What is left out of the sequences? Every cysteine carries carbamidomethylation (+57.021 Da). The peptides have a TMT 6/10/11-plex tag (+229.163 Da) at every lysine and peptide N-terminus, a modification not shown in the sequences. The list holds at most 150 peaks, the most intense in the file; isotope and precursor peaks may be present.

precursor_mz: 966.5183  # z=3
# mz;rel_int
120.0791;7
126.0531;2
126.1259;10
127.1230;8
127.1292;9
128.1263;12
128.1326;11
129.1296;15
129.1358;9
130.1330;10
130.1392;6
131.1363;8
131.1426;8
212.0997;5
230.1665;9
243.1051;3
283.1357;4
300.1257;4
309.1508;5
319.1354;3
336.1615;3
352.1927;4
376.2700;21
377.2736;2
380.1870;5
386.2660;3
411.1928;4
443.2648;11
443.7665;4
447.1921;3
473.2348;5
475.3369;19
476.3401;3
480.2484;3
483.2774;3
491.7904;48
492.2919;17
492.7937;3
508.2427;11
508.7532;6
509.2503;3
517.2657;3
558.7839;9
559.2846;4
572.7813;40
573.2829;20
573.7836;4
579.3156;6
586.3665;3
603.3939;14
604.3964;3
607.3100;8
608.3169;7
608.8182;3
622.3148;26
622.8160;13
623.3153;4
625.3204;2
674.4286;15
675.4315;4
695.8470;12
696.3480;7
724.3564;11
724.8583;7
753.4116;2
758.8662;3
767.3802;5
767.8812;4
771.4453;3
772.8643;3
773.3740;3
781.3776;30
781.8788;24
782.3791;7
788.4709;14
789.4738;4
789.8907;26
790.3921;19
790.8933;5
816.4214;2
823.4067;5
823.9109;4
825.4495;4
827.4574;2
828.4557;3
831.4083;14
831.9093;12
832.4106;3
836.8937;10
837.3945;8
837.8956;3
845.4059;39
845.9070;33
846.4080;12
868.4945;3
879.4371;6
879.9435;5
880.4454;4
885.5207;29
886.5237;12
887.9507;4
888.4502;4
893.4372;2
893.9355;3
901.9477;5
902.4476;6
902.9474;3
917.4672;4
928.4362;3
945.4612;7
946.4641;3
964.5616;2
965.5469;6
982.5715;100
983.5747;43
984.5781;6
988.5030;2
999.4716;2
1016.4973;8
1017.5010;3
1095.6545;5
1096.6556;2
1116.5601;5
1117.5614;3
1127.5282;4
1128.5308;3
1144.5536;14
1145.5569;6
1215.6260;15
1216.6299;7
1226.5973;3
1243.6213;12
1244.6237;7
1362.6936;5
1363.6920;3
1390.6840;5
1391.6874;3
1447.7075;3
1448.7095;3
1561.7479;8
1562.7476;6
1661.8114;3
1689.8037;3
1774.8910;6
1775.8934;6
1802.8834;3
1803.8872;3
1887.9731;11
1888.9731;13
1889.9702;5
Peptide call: RAACQEAQVFGNQLIPPNAQVK - 0.99
Elemental formula: C121[13C]8H211N35[15N]2O36S
Precursor error: -14.4 ppm
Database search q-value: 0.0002
Order not shown by the fragments: A2-Q5
Fragment ions:
120.0791  imm F
126.1259  reporter ion
127.1230  reporter ion
127.1292  reporter ion
128.1263  reporter ion
128.1326  reporter ion
129.1296  reporter ion
129.1358  reporter ion
130.1330  reporter ion
130.1392  reporter ion
131.1363  reporter ion
131.1426  reporter ion
212.0997  internal PN
230.1665  whole tag
243.1051  internal NQ
283.1357  internal PNA
300.1257  internal GNQ
309.1508  internal PPN
319.1354  internal FGN
376.2700  y1+
377.2736  y1+ isotope
380.1870  internal PPNA
386.2660  b1+
411.1928  internal PNAQ
443.2648  y6++
443.7665  y6++ isotope
447.1921  internal FGNQ
473.2348  b6++
475.3369  y2+
476.3401  y2+ isotope
483.2774  y7-NH3++
491.7904  y7++
492.2919  y7++ isotope
492.7937  y7++ 2nd isotope
508.2427  internal PPNAQ
508.7532  b7++
509.2503  b7++ isotope
572.7813  b8++
573.2829  b8++ isotope
573.7836  b8++ 2nd isotope
586.3665  y3-NH3+
603.3939  y3+
604.3964  y3+ isotope
607.3100  internal PPNAQV
622.3148  b9++
622.8160  b9++ isotope
623.3153  b9++ 2nd isotope
674.4286  y4+
675.4315  y4+ isotope
695.8470  b10++
696.3480  b10++ isotope
724.3564  b11++
724.8583  b11++ isotope
771.4453  y5-NH3+
772.8643  b12-NH3++
781.3776  b12++
781.8788  b12++ isotope
782.3791  b12++ 2nd isotope
788.4709  y5+
789.4738  y5+ isotope
816.4214  b5+
836.8937  b13-NH3++
837.3945  b13-NH3++ isotope
837.8956  b13-NH3++ 2nd isotope
845.4059  b13++
845.9070  b13++ isotope
846.4080  b13++ 2nd isotope
868.4945  y6-NH3+
885.5207  y6+
886.5237  y6+ isotope
893.4372  b14-NH3++
893.9355  b14-NH3++ isotope
901.9477  b14++
902.4476  b14++ isotope
902.9474  b14++ 2nd isotope
917.4672  a6+
928.4362  b6-NH3+
945.4612  b6+
946.4641  b6+ isotope
982.5715  y7+
983.5747  y7+ isotope
984.5781  y7+ 2nd isotope
988.5030  a7+
999.4716  b7-NH3+
1016.4973  b7+
1017.5010  b7+ isotope
1095.6545  y8+
1096.6556  y8+ isotope
1116.5601  a8+
1117.5614  a8+ isotope
1127.5282  b8-NH3+
1128.5308  b8-NH3+ isotope
1144.5536  b8+
1145.5569  b8+ isotope
1215.6260  a9+
1216.6299  a9+ isotope
1226.5973  b9-NH3+
1243.6213  b9+
1244.6237  b9+ isotope
1362.6936  a10+
1363.6920  a10+ isotope
1390.6840  b10+
1391.6874  b10+ isotope
1447.7075  b11+
1448.7095  b11+ isotope
1561.7479  b12+
1562.7476  b12+ isotope
1661.8114  a13+
1689.8037  b13+
1774.8910  a14+
1775.8934  a14+ isotope
1802.8834  b14+
1803.8872  b14+ isotope

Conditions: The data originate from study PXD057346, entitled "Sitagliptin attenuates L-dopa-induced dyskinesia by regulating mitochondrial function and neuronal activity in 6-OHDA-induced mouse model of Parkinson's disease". The sample analysed here came from Mus musculus. Experimental condition: run type: fraction series; material: striatum; mixed conditions: vehicle + L-dopa and sitagliptin + L-dopa; fraction: fraction 09. For digestion, trypsin was used. Note that the data were acquired on Orbitrap Exploris 240 with HCD fragmentation.